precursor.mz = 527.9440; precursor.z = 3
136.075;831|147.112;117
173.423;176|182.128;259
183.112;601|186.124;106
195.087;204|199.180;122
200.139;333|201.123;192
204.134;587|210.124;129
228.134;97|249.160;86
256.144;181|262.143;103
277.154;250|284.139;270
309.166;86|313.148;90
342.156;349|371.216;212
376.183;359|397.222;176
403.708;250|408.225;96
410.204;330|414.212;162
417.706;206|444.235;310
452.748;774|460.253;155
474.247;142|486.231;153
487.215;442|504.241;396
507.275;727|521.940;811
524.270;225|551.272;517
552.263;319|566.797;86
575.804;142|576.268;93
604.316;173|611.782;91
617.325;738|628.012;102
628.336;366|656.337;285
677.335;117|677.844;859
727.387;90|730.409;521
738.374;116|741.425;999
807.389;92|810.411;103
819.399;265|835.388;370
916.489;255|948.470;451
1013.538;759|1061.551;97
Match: QVFGHPWLLQGDGK
Certainty: confident
Mods: none | Chemical formula: C74H108N20O19 | Calculated mass: 1580.8100 Da | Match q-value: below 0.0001 | Precursor neutral mass: 1580.810 Da
Fragment assignments:
147.112,y1
204.134,y2
376.183,y4
504.241,y5
617.325,y6
309.166,y6++
730.409,y7
916.489,y8
1013.538,y9
507.275,y9++
575.804,y10++
604.316,y11++
677.844,y12++
727.387,y13++
228.134,b2
186.124,y2-H2O
486.231,y5-H2O
487.215,y5-NH3
566.797,y10-H2O++
210.124,b2-H2O
414.212,b4-H2O
551.272,b5-H2O
835.388,b7-NH3
417.706,b7-H2O++
948.470,b8-NH3
474.247,b8-H2O++
1061.551,b9-NH3
200.139,a2
521.940,prec-H2O+++
195.087,GH internal
256.144,PW-CO internal
284.139,PW internal
342.156,FGH internal
397.222,PWL internal

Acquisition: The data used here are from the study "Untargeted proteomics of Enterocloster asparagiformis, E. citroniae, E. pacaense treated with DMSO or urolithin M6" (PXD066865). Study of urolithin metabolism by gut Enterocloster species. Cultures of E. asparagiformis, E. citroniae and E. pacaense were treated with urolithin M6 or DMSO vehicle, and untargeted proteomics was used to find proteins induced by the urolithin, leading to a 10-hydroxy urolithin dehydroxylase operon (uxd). The digestion used trypsin. Instrument = Orbitrap Fusion.